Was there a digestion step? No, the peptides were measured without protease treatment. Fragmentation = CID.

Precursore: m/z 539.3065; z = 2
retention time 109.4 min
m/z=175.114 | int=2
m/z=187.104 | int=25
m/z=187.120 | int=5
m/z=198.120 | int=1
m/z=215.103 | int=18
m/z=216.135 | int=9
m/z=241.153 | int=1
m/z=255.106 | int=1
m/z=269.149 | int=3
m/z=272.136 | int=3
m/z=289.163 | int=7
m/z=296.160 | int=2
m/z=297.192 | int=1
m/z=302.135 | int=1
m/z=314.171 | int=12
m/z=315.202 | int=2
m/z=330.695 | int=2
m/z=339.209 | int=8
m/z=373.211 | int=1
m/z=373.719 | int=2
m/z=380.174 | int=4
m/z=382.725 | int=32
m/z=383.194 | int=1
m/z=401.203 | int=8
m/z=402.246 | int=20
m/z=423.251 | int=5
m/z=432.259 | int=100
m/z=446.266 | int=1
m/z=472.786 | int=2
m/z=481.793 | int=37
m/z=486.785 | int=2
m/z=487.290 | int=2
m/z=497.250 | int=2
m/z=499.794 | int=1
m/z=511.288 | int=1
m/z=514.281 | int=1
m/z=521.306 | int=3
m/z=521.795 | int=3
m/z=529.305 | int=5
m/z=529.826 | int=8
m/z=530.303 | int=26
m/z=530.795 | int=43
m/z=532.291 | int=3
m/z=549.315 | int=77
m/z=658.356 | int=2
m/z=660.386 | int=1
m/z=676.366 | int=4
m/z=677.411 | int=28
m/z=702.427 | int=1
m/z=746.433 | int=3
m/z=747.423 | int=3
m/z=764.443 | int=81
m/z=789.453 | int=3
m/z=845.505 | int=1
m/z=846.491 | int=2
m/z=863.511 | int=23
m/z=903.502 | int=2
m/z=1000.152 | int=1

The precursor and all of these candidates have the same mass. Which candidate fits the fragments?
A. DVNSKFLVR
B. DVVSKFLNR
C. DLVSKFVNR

DVVSKFLNR, candidate B. Matching the b and y ions to the spectrum gives 5 for A, 16 for B and 4 for C.

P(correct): 99%
Fragment matches: b2 (215.103), internal-SK (216.135), y2-NH3 (272.136), y2 (289.163), b3-H2O (296.160), internal-VSK-H2O (297.192), b3 (314.171), internal-VSK (315.202), y5-NH3²⁺ (330.695), y5²⁺ (339.209), a4 (373.211), y6-H2O²⁺ (373.719), y6²⁺ (382.725), b4-H2O (383.194), b4 (401.203), y3 (402.246), y7-H2O²⁺ (423.251), y7²⁺ (432.259), y8-H2O²⁺ (472.786), y8²⁺ (481.793), b5-H2O (511.288), prec-H2O²⁺ (530.303), prec-NH3²⁺ (530.795), y4-NH3 (532.291), y4 (549.315), b6-H2O (658.356), y5-NH3 (660.386), b6 (676.366), y5 (677.411), y6-H2O (746.433), y6 (764.443), b7 (789.453), y7-H2O (845.505), y7-NH3 (846.491), y7 (863.511), b8 (903.502)